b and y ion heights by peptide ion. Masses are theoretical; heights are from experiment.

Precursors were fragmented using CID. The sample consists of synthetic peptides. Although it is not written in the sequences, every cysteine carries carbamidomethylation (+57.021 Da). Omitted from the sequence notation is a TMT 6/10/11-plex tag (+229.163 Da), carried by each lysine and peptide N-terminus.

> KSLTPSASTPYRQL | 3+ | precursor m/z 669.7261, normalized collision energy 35
Masse 294.218, Int. 4.0 b1(2+)
Masse 337.734, Int. 18.0 b2(2+)
Masse 338.692, Int. 6.0 y5(2+)
Masse 394.276, Int. 51.0 b3(2+)
Masse 416.262, Int. 3.0 y3
Masse 444.800, Int. 100.0 b4(2+)
Masse 536.842, Int. 29.0 b6(2+)
Masse 560.293, Int. 13.0 y10(2+)
Masse 572.361, Int. 36.0 b7(2+)
Masse 579.325, Int. 2.0 y4
Masse 587.428, Int. 5.0 b1
Masse 610.817, Int. 3.0 y11(2+)
Masse 615.877, Int. 34.0 b8(2+)
Masse 674.460, Int. 3.0 b2
Masse 676.378, Int. 31.0 y5
Masse 714.927, Int. 1.0 b10(2+)
Masse 777.425, Int. 11.0 y6
Masse 787.544, Int. 11.0 b3
Masse 796.458, Int. 10.0 b11(2+)
Masse 864.457, Int. 22.0 y7
Masse 874.509, Int. 3.0 b12(2+)
Masse 888.592, Int. 24.0 b4
Masse 935.495, Int. 9.0 y8
Masse 938.538, Int. 2.0 b13(2+)
Masse 1022.527, Int. 10.0 y9
Masse 1119.579, Int. 50.0 y10
Masse 1143.714, Int. 2.0 b7
Masse 1220.627, Int. 8.0 y11
Masse 1331.793, Int. 1.0 b9
Masse 1333.711, Int. 2.0 y12
Masse 1420.743, Int. 2.0 y13

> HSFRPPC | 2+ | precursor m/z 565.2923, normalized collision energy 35
Masse 179.048, Int. 4.0 y1
Masse 276.101, Int. 23.0 y2
Masse 338.665, Int. 11.0 y5(2+)
Masse 367.229, Int. 30.0 b1
Masse 373.154, Int. 100.0 y3
Masse 379.219, Int. 20.0 b4(2+)
Masse 427.745, Int. 3.0 b5(2+)
Masse 454.261, Int. 15.0 b2
Masse 476.272, Int. 12.0 b6(2+)
Masse 529.255, Int. 15.0 y4
Masse 601.330, Int. 11.0 b3
Masse 676.324, Int. 14.0 y5
Masse 757.431, Int. 40.0 b4
Masse 763.356, Int. 55.0 y6

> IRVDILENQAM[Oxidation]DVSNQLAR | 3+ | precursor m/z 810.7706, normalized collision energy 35
Masse 343.254, Int. 8.3 b1
Masse 357.229, Int. 58.3 b4(2+)
Masse 413.771, Int. 8.3 b5(2+)
Masse 470.313, Int. 16.7 b6(2+)
Masse 487.299, Int. 8.3 y4
Masse 534.834, Int. 50.0 b7(2+)
Masse 591.856, Int. 25.0 b8(2+)
Masse 601.342, Int. 41.7 y5
Masse 624.804, Int. 8.3 y11(2+)
Masse 655.885, Int. 75.0 b9(2+)
Masse 688.374, Int. 75.0 y6
Masse 691.404, Int. 100.0 b10(2+)
Masse 713.451, Int. 16.7 b4
Masse 746.346, Int. 16.7 y13(2+)
Masse 787.442, Int. 75.0 y7
Masse 822.435, Int. 58.3 b12(2+)
Masse 871.969, Int. 41.7 b13(2+)
Masse 902.469, Int. 50.0 y8
Masse 915.485, Int. 16.7 b14(2+)
Masse 939.619, Int. 8.3 b6
Masse 1036.536, Int. 16.7 b16(2+)
Masse 1049.504, Int. 33.3 y9
Masse 1068.661, Int. 25.0 b7
Masse 1093.078, Int. 8.3 b17(2+)
Masse 1120.542, Int. 33.3 y10
Masse 1128.596, Int. 41.7 b18(2+)
Masse 1182.704, Int. 8.3 b8
Masse 1362.643, Int. 8.3 y12

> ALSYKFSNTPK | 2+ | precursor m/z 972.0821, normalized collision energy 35
Masse 301.207, Int. 11.0 b1
Masse 376.276, Int. 22.0 y1
Masse 414.291, Int. 11.0 b2
Masse 473.328, Int. 100.0 y2
Masse 501.323, Int. 15.0 b3
Masse 511.326, Int. 1.0 b5(2+)
Masse 574.376, Int. 11.0 y3
Masse 584.860, Int. 3.0 b6(2+)
Masse 628.376, Int. 3.0 b7(2+)
Masse 640.392, Int. 11.0 y7(2+)
Masse 664.387, Int. 8.0 b4
Masse 685.398, Int. 18.0 b8(2+)
Masse 688.419, Int. 10.0 y4
Masse 721.924, Int. 20.0 y8(2+)
Masse 735.922, Int. 10.0 b9(2+)
Masse 765.440, Int. 21.0 y9(2+)
Masse 775.451, Int. 38.0 y5
Masse 784.448, Int. 4.0 b10(2+)
Masse 821.982, Int. 40.0 y10(2+)
Masse 922.520, Int. 45.0 y6
Masse 1021.645, Int. 42.0 b5
Masse 1168.713, Int. 30.0 b6
Masse 1255.745, Int. 20.0 b7
Masse 1279.777, Int. 14.0 y7
Masse 1369.788, Int. 32.0 b8
Masse 1442.841, Int. 29.0 y8
Masse 1470.836, Int. 61.0 b9
Masse 1529.873, Int. 19.0 y9
Masse 1567.888, Int. 4.0 b10
Masse 1642.957, Int. 12.0 y10

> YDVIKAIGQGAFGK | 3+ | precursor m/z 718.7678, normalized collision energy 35
Masse 376.276, Int. 7.0 y1
Masse 393.234, Int. 7.0 b1
Masse 433.297, Int. 22.0 y2
Masse 508.260, Int. 47.0 b2
Masse 539.339, Int. 40.0 b5(2+)
Masse 574.858, Int. 82.0 b6(2+)
Masse 580.366, Int. 31.0 y3
Masse 607.329, Int. 14.0 b3
Masse 631.400, Int. 100.0 b7(2+)
Masse 651.403, Int. 13.0 y4
Masse 659.910, Int. 35.0 b8(2+)
Masse 708.424, Int. 21.0 y5
Masse 720.413, Int. 5.0 b4
Masse 723.940, Int. 27.0 b9(2+)
Masse 752.450, Int. 23.0 b10(2+)
Masse 774.487, Int. 19.0 y11(2+)
Masse 787.969, Int. 30.0 b11(2+)
Masse 824.022, Int. 44.0 y12(2+)
Masse 836.483, Int. 8.0 y6
Masse 861.503, Int. 12.0 b12(2+)
Masse 881.535, Int. 13.0 y13(2+)
Masse 890.014, Int. 3.0 b13(2+)
Masse 893.504, Int. 57.0 y7
Masse 1006.588, Int. 13.0 y8
Masse 1077.671, Int. 14.0 b5
Masse 1148.708, Int. 3.0 b6
Masse 1261.792, Int. 4.0 b7
Masse 1318.813, Int. 2.0 b8

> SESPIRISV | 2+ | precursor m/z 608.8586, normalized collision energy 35
Masse 205.118, Int. 7.4 y2
Masse 317.202, Int. 18.5 b1
Masse 318.202, Int. 3.7 y3
Masse 446.245, Int. 81.5 b2
Masse 450.261, Int. 92.6 b6(2+)
Masse 450.761, Int. 81.5 y8(2+)
Masse 474.303, Int. 7.4 y4
Masse 506.803, Int. 22.2 b7(2+)
Masse 533.277, Int. 81.5 b3
Masse 550.319, Int. 100.0 b8(2+)
Masse 587.388, Int. 11.1 y5
Masse 684.440, Int. 25.9 y6
Masse 743.414, Int. 44.4 b5
Masse 771.472, Int. 85.2 y7
Masse 900.515, Int. 18.5 y8

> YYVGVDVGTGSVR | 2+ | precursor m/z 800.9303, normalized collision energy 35
Masse 361.219, Int. 2.0 y3
Masse 393.234, Int. 18.0 b1
Masse 418.241, Int. 2.0 y4
Masse 473.751, Int. 4.0 y10(2+)
Masse 519.289, Int. 2.0 y5
Masse 523.285, Int. 3.0 y11(2+)
Masse 556.297, Int. 28.0 b2
Masse 576.310, Int. 9.0 y6
Masse 655.365, Int. 27.0 b3
Masse 675.378, Int. 100.0 y7
Masse 712.387, Int. 15.0 b4
Masse 790.405, Int. 8.0 y8
Masse 811.455, Int. 9.0 b5
Masse 889.474, Int. 3.0 y9
Masse 926.482, Int. 93.0 b6
Masse 946.495, Int. 30.0 y10
Masse 1025.551, Int. 9.0 b7
Masse 1045.564, Int. 25.0 y11
Masse 1082.572, Int. 4.0 b8
Masse 1183.620, Int. 3.0 b9
Masse 1208.627, Int. 21.0 y12
Masse 1240.641, Int. 2.0 b10
Masse 1327.673, Int. 2.0 b11
Masse 1426.742, Int. 6.0 b12

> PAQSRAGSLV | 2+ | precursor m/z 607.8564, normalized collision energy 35
Masse 231.170, Int. 8.0 y2
Masse 301.685, Int. 2.0 y6(2+)
Masse 327.223, Int. 2.0 b1
Masse 385.230, Int. 35.0 b5(2+)
Masse 398.260, Int. 26.0 b2
Masse 420.748, Int. 7.0 b6(2+)
Masse 446.261, Int. 2.0 y5
Masse 449.259, Int. 12.0 b7(2+)
Masse 492.775, Int. 63.0 b8(2+)
Masse 526.319, Int. 45.0 b3
Masse 549.317, Int. 100.0 b9(2+)
Masse 602.362, Int. 3.0 y6
Masse 613.351, Int. 10.0 b4
Masse 689.394, Int. 23.0 y7
Masse 769.452, Int. 5.0 b5
Masse 817.453, Int. 23.0 y8
Masse 840.489, Int. 2.0 b6
Masse 888.490, Int. 23.0 y9
Masse 897.510, Int. 2.0 b7
Masse 984.542, Int. 9.0 b8
Masse 1097.626, Int. 2.0 b9

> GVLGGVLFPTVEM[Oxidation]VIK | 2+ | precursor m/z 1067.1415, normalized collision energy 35
Masse 376.276, Int. 14.0 y1
Masse 386.260, Int. 10.0 b2
Masse 489.360, Int. 11.0 y2
Masse 499.344, Int. 14.0 b3
Masse 556.366, Int. 10.0 b4
Masse 588.428, Int. 4.0 y3
Masse 613.387, Int. 20.0 b5
Masse 711.417, Int. 3.0 y10(2+)
Masse 712.456, Int. 46.0 b6
Masse 735.464, Int. 5.0 y4
Masse 825.540, Int. 68.0 b7
Masse 864.506, Int. 4.0 y5
Masse 963.575, Int. 2.0 y6
Masse 972.608, Int. 100.0 b8
Masse 1161.675, Int. 55.0 y8
Masse 1170.708, Int. 5.0 b10
Masse 1269.777, Int. 5.0 b11
Masse 1308.744, Int. 24.0 y9
Masse 1398.819, Int. 9.0 b12
Masse 1421.828, Int. 18.0 y10
Masse 1520.896, Int. 2.0 y11
Masse 1545.855, Int. 2.0 b13
Masse 1577.917, Int. 3.0 y12
Masse 1634.939, Int. 7.0 y13
Masse 1644.923, Int. 3.0 b14
Masse 1748.023, Int. 4.0 y14
Masse 1758.007, Int. 7.0 b15

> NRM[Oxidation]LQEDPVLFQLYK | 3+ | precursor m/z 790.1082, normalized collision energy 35
Masse 376.276, Int. 16.7 y1
Masse 390.744, Int. 1.4 y4(2+)
Masse 464.279, Int. 2.8 y5(2+)
Masse 500.314, Int. 2.8 b2
Masse 509.271, Int. 4.2 b6(2+)
Masse 539.339, Int. 48.6 y2
Masse 566.785, Int. 100.0 b7(2+)
Masse 615.311, Int. 5.6 b8(2+)
Masse 618.881, Int. 4.2 y8(2+)
Masse 652.423, Int. 36.1 y3
Masse 664.845, Int. 29.2 b9(2+)
Masse 676.395, Int. 1.4 y9(2+)
Masse 721.387, Int. 37.5 b10(2+)
Masse 740.916, Int. 4.2 y10(2+)
Masse 760.434, Int. 2.8 b4
Masse 780.482, Int. 16.7 y4
Masse 794.921, Int. 5.6 b11(2+)
Masse 858.951, Int. 47.2 b12(2+)
Masse 861.487, Int. 2.8 y12(2+)
Masse 915.493, Int. 37.5 b13(2+)
Masse 927.550, Int. 30.6 y5
Masse 997.024, Int. 12.5 b14(2+)
Masse 1013.056, Int. 1.4 y14(2+)
Masse 1017.535, Int. 1.4 b6
Masse 1040.634, Int. 11.1 y6
Masse 1132.562, Int. 11.1 b7
Masse 1236.755, Int. 70.8 y8
Masse 1328.683, Int. 2.8 b9
Masse 1351.782, Int. 2.8 y9
Masse 1441.767, Int. 2.8 b10

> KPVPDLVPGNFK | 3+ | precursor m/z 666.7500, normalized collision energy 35
Masse 376.276, Int. 7.0 y1
Masse 392.278, Int. 8.0 b3(2+)
Masse 396.234, Int. 40.0 y5(2+)
Masse 445.768, Int. 3.0 y6(2+)
Masse 498.318, Int. 52.0 b5(2+)
Masse 523.344, Int. 6.0 y2
Masse 554.860, Int. 38.0 b6(2+)
Masse 587.428, Int. 4.0 b1
Masse 604.394, Int. 100.0 b7(2+)
Masse 608.350, Int. 2.0 y9(2+)
Masse 637.387, Int. 6.0 y3
Masse 652.921, Int. 2.0 b8(2+)
Masse 681.431, Int. 2.0 b9(2+)
Masse 694.409, Int. 9.0 y4
Masse 738.453, Int. 2.0 b10(2+)
Masse 783.549, Int. 3.0 b3
Masse 791.461, Int. 87.0 y5
Masse 811.987, Int. 2.0 b11(2+)
Masse 890.530, Int. 3.0 y6
Masse 1003.614, Int. 8.0 y7
Masse 1108.713, Int. 3.0 b6
Masse 1207.781, Int. 20.0 b7
Masse 1215.693, Int. 2.0 y9

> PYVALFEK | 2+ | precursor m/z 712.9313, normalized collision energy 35
Masse 376.276, Int. 76.0 y1
Masse 490.286, Int. 53.0 b2
Masse 505.318, Int. 35.0 y2
Masse 589.355, Int. 77.0 b3
Masse 652.387, Int. 78.0 y3
Masse 660.392, Int. 67.0 b4
Masse 765.471, Int. 50.0 y4
Masse 773.476, Int. 55.0 b5
Masse 836.508, Int. 100.0 y5
Masse 920.544, Int. 30.0 b6
Masse 935.576, Int. 32.0 y6
Masse 1049.587, Int. 43.0 b7
Masse 1098.640, Int. 15.0 y7